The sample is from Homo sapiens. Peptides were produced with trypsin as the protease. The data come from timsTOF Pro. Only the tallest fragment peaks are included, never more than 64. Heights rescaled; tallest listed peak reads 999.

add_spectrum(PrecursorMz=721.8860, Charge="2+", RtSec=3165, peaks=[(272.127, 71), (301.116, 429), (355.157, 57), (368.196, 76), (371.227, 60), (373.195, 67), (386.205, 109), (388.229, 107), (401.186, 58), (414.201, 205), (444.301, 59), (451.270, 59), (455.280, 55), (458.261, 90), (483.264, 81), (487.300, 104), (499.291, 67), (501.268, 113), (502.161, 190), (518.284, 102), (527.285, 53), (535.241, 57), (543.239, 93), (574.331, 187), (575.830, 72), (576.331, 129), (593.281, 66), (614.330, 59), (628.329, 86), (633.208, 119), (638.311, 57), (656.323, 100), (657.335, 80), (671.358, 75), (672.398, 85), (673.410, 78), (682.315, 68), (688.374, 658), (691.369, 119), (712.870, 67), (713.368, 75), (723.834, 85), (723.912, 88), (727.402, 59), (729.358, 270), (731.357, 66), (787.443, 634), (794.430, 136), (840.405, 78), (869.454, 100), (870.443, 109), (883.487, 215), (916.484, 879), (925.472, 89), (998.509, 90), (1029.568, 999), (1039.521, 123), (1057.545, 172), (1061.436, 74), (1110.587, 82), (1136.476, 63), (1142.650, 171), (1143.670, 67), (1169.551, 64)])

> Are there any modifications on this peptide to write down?
Nope.

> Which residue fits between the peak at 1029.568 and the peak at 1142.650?
The observed gap, 113.082, agrees with the residue mass of leucine or isoleucine (L/I), 113.084.

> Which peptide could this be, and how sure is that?
1. GDQILEVNSVNVR (confidence 0.99)

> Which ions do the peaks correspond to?
b3+ = 301.12, a4+ = 386.21, y3+ = 388.23, b4+ = 414.20, y4+ = 487.30, a5+ = 499.29, b5+ = 527.29, y5+ = 574.33, a6+ = 628.33, b6-H2O+ = 638.31, b6+ = 656.32, y6-NH3+ = 671.36, y6+ = 688.37, parent-H2O++ = 712.87, parent-NH3++ = 713.37, y7+ = 787.44, y8+ = 916.48, y9+ = 1029.57, y10+ = 1142.65
Probable co-eluting peptide: EM(ox)ENMYIEELK, 2+, precursor 722.82. Ions: y4+ = 518.28, y6+ = 794.43, y7+ = 925.47, y8+ = 1039.52